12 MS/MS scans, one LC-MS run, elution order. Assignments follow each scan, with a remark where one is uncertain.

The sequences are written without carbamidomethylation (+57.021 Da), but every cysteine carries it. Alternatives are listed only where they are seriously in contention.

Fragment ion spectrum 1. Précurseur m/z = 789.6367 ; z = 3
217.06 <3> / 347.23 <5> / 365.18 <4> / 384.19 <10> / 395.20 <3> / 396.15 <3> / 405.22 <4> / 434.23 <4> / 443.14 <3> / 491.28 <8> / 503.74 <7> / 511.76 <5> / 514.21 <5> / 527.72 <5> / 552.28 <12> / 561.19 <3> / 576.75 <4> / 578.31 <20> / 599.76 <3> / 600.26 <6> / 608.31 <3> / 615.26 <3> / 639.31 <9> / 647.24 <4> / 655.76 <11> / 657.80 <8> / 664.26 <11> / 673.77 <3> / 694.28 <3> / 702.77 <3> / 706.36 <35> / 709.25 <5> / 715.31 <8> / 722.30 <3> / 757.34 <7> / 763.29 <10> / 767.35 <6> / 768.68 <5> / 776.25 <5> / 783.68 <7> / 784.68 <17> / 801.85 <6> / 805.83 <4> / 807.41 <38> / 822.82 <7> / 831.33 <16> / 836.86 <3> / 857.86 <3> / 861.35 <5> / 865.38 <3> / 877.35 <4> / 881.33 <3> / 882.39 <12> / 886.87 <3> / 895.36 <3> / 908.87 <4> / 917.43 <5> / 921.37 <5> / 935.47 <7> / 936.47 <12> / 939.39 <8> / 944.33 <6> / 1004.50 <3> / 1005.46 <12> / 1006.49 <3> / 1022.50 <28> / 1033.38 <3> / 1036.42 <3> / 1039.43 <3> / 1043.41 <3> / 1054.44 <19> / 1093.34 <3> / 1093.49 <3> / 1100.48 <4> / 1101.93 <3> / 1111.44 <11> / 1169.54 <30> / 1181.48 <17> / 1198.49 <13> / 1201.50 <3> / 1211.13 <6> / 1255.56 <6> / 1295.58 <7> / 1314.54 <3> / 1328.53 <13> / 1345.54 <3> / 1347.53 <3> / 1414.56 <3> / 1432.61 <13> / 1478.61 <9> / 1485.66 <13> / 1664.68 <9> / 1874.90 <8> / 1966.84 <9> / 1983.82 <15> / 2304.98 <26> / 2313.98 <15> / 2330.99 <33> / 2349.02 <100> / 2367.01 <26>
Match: no confident match
Neutral mass: 2365.888 Da
Several fragments fit a peptide of similar m/z: APNTPASGANGDGSM(ox)SQTQSGSTVK/3 at m/z 789.35, with 347.23 is y3, 384.19 is b4, 491.28 is y5, 552.28 is b6, 578.31 is y6, 639.31 is b7, 807.41 is y8, 1169.54 is y11

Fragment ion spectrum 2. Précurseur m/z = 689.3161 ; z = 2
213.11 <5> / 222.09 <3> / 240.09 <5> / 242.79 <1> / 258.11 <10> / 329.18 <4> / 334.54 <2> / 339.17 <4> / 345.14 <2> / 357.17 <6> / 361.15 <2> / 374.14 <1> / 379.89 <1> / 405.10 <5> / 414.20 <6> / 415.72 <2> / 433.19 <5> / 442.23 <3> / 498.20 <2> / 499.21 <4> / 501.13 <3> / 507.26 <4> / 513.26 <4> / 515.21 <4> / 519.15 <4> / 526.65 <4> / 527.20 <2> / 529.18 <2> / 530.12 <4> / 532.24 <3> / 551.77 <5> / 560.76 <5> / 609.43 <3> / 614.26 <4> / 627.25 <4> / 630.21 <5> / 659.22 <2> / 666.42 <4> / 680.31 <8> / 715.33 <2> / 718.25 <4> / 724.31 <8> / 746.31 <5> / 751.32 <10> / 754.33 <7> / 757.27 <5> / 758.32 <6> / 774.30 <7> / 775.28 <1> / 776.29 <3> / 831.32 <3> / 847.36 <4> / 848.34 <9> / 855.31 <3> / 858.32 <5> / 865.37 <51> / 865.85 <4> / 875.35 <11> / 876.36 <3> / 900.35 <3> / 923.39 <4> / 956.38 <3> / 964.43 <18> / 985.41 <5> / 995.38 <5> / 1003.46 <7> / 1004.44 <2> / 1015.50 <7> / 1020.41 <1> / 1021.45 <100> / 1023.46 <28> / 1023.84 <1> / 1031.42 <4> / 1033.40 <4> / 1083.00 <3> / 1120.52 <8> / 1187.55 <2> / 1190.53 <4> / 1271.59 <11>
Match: not identified
Neutral mass: 1376.618 Da

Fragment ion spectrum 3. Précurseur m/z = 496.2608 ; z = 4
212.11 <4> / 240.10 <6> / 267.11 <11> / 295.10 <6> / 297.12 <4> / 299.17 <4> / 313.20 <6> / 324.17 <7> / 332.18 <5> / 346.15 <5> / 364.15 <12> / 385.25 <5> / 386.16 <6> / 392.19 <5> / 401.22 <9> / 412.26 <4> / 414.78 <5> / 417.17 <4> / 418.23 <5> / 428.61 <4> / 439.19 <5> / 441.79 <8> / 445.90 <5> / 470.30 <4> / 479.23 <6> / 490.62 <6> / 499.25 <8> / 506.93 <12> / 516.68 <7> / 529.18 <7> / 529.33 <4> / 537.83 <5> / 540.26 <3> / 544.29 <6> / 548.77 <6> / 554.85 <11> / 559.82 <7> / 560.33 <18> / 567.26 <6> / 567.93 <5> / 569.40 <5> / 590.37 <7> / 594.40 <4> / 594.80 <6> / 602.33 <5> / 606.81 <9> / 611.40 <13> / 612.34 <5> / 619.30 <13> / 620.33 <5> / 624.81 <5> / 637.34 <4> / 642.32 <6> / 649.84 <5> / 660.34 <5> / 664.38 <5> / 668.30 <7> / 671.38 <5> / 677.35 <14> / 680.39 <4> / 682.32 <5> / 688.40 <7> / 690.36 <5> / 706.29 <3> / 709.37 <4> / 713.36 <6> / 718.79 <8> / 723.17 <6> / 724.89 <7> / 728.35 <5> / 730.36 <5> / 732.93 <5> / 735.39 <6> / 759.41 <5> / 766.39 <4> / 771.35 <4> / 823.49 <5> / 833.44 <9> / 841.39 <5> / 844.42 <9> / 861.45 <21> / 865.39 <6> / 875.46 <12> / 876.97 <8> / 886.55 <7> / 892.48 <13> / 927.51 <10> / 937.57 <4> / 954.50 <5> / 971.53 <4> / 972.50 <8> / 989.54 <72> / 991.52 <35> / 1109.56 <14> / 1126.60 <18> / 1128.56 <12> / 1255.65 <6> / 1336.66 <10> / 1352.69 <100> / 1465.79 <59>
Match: ATGSSILPEHPGFQSGRIK
P(correct): 0.90
Monoisotopic mass: 1981.0381 Da
Error: -12.1 ppm
Protein: Fibroin 2B (A0A8K1SRF9)
Residues: 1314-1332
Neutral mass: 1981.014 Da
Fragment annotation: 386.16 is b5-18, 499.25 is b6-18, 671.38 is y6-17, 688.40 is y6, 724.89 is y13-17(2+), 875.46 is y8-17, 876.97 is y16(2+), 971.53 is y9-18, 989.54 is y9, 991.52 is prec(2+), 1109.56 is y10-17, 1126.60 is y10, 1255.65 is y11, 1352.69 is y12, 1465.79 is y13

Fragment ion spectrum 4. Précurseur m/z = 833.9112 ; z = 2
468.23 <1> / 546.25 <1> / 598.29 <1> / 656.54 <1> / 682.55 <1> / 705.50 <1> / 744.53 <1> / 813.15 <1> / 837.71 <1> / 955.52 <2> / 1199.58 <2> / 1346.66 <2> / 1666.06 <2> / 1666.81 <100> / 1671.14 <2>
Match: LREAGVLTDDEFSSK
P(correct): 0.60
Neutral mass: 1665.808 Da
Fragment annotation: 955.52 is b9, 1199.58 is b11, 1346.66 is b12

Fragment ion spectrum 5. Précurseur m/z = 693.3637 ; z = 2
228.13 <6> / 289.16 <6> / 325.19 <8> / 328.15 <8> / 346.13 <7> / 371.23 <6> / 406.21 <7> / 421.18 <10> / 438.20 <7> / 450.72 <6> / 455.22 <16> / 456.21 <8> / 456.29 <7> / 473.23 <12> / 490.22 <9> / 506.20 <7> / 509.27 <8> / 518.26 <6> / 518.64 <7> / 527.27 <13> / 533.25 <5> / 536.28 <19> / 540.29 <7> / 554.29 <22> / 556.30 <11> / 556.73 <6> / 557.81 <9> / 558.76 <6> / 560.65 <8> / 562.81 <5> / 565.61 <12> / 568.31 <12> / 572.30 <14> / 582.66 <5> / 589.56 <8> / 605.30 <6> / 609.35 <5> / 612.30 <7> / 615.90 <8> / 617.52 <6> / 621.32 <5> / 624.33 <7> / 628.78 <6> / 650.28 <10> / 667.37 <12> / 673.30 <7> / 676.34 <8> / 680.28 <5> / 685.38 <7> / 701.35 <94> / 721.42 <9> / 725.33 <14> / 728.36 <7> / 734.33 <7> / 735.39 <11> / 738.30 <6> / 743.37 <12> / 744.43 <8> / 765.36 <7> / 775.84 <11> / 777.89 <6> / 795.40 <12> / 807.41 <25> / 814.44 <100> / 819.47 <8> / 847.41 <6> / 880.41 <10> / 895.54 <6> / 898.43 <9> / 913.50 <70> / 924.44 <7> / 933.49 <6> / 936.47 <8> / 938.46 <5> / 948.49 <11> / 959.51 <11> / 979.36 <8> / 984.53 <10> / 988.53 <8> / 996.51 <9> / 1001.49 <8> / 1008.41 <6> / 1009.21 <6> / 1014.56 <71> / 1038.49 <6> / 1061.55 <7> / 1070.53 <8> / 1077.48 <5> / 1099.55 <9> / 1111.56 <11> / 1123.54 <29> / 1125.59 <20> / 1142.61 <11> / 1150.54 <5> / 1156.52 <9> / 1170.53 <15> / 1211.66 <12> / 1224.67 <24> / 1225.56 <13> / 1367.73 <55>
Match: GSVQTVLPLSDNR
P(correct): 0.99
Monoisotopic mass: 1384.7310 Da
Error: -13.1 ppm
Neutral mass: 1384.713 Da
Fragment annotation: 289.16 is y2, 455.22 is b5-18, 456.21 is b5-17, 473.23 is b5, 554.29 is b6-18, 562.81 is y10-18(2+), 572.30 is b6, 667.37 is b7-18, 685.38 is b7, 701.35 is y6, 814.44 is y7, 913.50 is y8, 1014.56 is y9, 1125.59 is y10-17, 1142.61 is y10, 1224.67 is y11-17

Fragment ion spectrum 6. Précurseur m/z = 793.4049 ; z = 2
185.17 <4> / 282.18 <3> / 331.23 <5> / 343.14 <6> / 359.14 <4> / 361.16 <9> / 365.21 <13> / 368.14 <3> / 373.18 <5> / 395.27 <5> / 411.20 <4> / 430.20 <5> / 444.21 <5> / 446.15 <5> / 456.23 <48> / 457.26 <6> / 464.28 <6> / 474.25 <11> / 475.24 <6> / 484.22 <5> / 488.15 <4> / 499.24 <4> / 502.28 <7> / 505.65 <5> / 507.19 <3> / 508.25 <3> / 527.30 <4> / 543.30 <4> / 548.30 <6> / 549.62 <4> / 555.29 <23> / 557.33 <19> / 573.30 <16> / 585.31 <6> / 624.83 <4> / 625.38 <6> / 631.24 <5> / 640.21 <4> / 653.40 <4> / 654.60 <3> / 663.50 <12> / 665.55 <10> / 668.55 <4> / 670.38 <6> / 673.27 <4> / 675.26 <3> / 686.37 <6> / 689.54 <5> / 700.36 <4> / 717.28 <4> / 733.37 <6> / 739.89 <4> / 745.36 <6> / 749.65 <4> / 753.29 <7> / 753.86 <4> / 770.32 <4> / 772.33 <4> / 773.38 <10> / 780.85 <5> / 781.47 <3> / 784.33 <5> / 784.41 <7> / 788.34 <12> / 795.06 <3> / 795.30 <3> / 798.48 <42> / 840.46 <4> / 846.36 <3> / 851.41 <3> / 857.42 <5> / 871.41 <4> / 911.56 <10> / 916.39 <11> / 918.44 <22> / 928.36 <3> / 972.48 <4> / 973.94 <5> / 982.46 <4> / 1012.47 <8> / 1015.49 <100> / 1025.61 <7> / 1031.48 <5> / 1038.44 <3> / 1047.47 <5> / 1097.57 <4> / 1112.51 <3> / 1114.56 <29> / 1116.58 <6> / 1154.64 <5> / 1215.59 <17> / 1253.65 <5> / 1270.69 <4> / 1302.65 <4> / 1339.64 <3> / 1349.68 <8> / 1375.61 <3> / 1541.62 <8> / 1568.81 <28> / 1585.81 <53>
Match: ASGTDENIQLTPAIR
P(correct): 0.90
Monoisotopic mass: 1584.8107 Da
Error: -9.8 ppm
Neutral mass: 1584.795 Da
Fragment annotation: 557.33 is y5, 653.40 is y6-17, 675.26 is b7, 770.32 is b8-18, 781.47 is y7-17, 784.41 is prec-18(2+), 788.34 is b8, 798.48 is y7, 911.56 is y8, 916.39 is b9, 1012.47 is b10-17, 1025.61 is y9, 1112.51 is b11-18, 1154.64 is y10, 1585.81 is prec
Probable second peptide in the scan: VICTVPGEFPGAGQR/2 at m/z 794.40, with 573.30 is b5, 585.31 is y6, 918.44 is y9, 1015.49 is y10, 1114.56 is y11

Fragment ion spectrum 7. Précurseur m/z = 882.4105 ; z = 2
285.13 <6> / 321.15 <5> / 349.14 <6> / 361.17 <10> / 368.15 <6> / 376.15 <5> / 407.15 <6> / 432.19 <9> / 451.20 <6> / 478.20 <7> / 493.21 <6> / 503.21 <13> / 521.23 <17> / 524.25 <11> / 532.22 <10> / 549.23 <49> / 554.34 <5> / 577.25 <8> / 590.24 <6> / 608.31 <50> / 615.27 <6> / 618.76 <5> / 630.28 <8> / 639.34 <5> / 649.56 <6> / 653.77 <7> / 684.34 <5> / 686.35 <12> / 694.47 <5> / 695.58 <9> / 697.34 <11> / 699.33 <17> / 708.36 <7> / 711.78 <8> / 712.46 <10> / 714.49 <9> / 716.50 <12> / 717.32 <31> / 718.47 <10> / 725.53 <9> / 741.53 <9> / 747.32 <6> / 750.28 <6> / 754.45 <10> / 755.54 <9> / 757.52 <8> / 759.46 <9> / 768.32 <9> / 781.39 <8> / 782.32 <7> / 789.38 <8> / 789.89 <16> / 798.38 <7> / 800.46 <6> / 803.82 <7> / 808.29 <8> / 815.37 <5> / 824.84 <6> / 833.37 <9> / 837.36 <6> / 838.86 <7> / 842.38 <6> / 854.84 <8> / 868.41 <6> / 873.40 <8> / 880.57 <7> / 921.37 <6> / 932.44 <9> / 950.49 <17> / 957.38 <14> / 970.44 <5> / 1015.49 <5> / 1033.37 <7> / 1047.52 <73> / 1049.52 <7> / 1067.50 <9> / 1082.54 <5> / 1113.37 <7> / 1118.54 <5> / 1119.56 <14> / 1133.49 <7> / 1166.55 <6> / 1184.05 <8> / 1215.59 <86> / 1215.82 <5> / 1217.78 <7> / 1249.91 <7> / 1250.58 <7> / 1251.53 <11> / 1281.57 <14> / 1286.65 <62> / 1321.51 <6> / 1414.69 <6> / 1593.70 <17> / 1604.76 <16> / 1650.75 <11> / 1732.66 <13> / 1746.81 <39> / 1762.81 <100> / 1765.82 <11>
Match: GEYGAAPAPFNSDLQAR
P(correct): 0.99
Monoisotopic mass: 1762.8275 Da
Error: -11.9 ppm
Neutral mass: 1762.806 Da
Fragment annotation: 407.15 is b4, 478.20 is b5, 521.23 is a6, 549.23 is b6, 608.31 is y11(2+), 717.32 is b8, 789.38 is y15(2+), 873.40 is prec-18(2+), 932.44 is y8-18, 950.49 is y8, 1047.52 is y9, 1118.54 is y10, 1215.59 is y11, 1286.65 is y12, 1414.69 is y14

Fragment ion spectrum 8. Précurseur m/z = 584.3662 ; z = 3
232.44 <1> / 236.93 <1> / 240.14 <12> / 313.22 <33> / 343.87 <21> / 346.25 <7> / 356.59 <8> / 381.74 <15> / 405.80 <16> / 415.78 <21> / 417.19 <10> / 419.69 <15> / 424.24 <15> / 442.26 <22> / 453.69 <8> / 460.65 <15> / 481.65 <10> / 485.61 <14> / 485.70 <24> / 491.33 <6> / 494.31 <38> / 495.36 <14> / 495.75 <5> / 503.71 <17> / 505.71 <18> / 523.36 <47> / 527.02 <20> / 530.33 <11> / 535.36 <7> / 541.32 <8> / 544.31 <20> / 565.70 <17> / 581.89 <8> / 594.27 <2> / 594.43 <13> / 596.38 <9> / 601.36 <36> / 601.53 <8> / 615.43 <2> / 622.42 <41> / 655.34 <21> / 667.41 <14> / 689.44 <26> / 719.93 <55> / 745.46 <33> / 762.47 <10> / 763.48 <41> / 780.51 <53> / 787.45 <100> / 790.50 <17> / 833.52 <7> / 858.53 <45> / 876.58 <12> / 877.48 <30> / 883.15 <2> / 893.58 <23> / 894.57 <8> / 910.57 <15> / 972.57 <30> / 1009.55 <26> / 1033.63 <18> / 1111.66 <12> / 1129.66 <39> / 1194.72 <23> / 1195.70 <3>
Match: KAIPLVGTIASVATGKPK
P(correct): 0.90
Monoisotopic mass: 1750.0717 Da
Error: +2.9 ppm
Neutral mass: 1750.077 Da
Fragment annotation: 313.22 is b3, 381.74 is b8-18(2+), 495.36 is a5, 523.36 is b5, 530.33 is y5, 594.43 is a6, 601.36 is y6, 622.42 is b6, 719.93 is y15(2+), 745.46 is b16-18(2+), 762.47 is b8-18, 763.48 is b8-17, 780.51 is b8, 893.58 is b9, 1033.63 is b11-18, 1111.66 is y12-18, 1129.66 is y12

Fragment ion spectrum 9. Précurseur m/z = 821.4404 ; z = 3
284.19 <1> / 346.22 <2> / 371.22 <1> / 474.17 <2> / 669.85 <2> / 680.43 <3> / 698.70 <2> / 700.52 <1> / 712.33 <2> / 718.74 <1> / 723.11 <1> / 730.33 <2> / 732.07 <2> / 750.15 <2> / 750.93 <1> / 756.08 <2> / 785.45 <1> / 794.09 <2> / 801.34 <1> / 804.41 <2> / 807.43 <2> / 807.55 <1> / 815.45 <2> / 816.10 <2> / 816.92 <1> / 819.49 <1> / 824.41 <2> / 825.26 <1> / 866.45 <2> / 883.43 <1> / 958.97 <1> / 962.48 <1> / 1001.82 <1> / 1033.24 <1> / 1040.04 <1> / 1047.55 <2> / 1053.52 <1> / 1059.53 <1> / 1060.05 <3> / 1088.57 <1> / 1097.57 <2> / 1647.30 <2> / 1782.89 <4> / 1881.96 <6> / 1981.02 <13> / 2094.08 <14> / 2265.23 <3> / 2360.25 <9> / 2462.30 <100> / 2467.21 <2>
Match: TPAVLVVHENRGLNPYIEDVAR
P(correct): 0.90
Monoisotopic mass: 2461.3078 Da
Error: -3.4 ppm
Neutral mass: 2461.299 Da
Fragment annotation: 680.43 is b7, 750.93 is b14(2+), 815.45 is prec-18(3+), 883.43 is y15-17(2+), 962.48 is y8, 1047.55 is y18(2+), 1059.53 is b19(2+), 1088.57 is y19-17(2+), 1782.89 is y15, 1881.96 is y16, 1981.02 is y17, 2094.08 is y18, 2462.30 is prec

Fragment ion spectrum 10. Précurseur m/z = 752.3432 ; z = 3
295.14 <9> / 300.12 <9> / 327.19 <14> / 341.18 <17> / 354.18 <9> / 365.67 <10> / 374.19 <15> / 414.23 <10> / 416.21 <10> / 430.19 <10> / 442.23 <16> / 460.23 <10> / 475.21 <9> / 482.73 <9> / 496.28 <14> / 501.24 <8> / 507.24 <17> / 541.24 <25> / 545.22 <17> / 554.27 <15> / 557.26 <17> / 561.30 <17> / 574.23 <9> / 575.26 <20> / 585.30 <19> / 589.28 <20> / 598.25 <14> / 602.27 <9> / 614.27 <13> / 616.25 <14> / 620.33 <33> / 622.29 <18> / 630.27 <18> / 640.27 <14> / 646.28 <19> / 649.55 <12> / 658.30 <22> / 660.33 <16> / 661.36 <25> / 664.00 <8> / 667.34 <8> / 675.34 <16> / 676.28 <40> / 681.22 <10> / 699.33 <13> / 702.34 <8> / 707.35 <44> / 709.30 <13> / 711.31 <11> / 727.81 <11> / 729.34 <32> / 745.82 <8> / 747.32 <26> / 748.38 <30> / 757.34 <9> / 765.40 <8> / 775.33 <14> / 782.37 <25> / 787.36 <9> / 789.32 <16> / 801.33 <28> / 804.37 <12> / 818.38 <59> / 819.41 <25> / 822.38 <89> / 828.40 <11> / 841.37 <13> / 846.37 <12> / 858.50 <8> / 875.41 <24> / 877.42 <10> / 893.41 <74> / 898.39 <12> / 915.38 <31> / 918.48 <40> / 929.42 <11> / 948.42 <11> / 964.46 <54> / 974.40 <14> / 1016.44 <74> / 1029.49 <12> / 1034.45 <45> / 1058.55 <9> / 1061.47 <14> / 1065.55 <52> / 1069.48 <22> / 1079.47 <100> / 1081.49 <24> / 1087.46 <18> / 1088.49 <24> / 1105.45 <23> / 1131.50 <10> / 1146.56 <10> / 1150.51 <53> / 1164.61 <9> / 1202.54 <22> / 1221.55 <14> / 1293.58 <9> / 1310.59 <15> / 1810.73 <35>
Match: TASVTDTAAESAADAADSLSDSAK
P(correct): 0.99
Monoisotopic mass: 2254.0085 Da
Error: -0.3 ppm
Neutral mass: 2254.008 Da
Fragment annotation: 341.18 is b4-18, 354.18 is y7(2+), 442.23 is b5-18, 482.73 is y10(2+), 507.24 is y5, 557.26 is b6-18, 575.26 is b6, 602.27 is y13-18(2+), 620.33 is y6, 646.28 is y14-17(2+), 658.30 is b7-18, 707.35 is y7, 729.34 is b8-18, 745.82 is y16-18(2+), 804.37 is y8-18, 818.38 is b9, 822.38 is y8, 875.41 is y9-18, 893.41 is y9, 898.39 is y19(2+), 929.42 is b10-18, 964.46 is y10, 1016.44 is b11-18, 1034.45 is b11, 1061.47 is y11-18, 1079.47 is y11, 1087.46 is b12-18, 1150.51 is y12, 1221.55 is y13

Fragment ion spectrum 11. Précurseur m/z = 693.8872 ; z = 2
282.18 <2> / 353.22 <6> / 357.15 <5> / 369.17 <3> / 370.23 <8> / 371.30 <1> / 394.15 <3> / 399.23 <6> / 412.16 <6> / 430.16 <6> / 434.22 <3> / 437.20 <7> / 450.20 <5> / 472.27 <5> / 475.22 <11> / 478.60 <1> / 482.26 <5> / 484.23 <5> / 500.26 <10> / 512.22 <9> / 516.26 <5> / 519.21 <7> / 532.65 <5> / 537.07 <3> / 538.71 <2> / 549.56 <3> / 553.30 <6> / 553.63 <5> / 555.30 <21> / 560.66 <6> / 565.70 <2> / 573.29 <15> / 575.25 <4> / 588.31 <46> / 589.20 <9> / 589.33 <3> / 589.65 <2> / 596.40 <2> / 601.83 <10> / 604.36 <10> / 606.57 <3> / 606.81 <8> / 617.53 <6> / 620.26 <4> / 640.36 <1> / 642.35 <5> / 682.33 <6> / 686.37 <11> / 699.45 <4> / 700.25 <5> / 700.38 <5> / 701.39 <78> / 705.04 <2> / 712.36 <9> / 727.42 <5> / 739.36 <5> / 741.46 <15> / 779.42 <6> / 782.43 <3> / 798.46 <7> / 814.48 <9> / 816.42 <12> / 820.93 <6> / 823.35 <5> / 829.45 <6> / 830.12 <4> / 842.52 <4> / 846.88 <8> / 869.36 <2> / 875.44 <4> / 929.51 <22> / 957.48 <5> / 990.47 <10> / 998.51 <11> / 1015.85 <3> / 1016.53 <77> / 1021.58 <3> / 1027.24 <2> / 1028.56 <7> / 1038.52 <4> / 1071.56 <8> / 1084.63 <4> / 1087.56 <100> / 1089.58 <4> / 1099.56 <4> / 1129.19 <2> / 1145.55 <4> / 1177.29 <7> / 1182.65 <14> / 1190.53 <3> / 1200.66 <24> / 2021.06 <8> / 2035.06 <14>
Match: SVIASDLLIDNAR
P(correct): 0.99
Monoisotopic mass: 1385.7514 Da
Error: +6.1 ppm
Neutral mass: 1385.760 Da
Fragment annotation: 282.18 is b3-18, 353.22 is b4-18, 399.23 is y7-17(2+), 475.22 is y4, 500.26 is y9-17(2+), 573.29 is b6, 588.31 is y5, 686.37 is b7, 701.39 is y6, 814.48 is y7, 929.51 is y8, 998.51 is y9-18, 1016.53 is y9, 1087.56 is y10, 1182.65 is y11-18, 1200.66 is y11

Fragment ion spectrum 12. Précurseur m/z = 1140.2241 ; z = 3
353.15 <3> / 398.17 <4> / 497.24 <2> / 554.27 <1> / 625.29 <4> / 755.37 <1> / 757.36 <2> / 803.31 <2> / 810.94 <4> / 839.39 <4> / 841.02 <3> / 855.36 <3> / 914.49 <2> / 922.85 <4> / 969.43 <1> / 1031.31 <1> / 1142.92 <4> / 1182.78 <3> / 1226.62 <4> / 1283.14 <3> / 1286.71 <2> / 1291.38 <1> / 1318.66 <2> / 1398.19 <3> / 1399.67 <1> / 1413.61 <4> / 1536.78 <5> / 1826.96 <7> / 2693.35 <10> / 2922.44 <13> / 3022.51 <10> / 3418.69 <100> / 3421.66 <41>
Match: YAYVGATGAFGTVLAGRVANPTDVVEGYGDVSNK
P(correct): 0.60
Neutral mass: 3417.650 Da
Fragment annotation: 398.17 is b3, 497.24 is b4, 554.27 is b5, 625.29 is b6, 839.39 is y8, 1283.14 is y25(2+), 1318.66 is y26(2+), 2693.35 is y27, 2922.44 is y30, 3418.69 is prec

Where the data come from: For digestion, trypsin was used. Spectrometer: timsTOF Pro.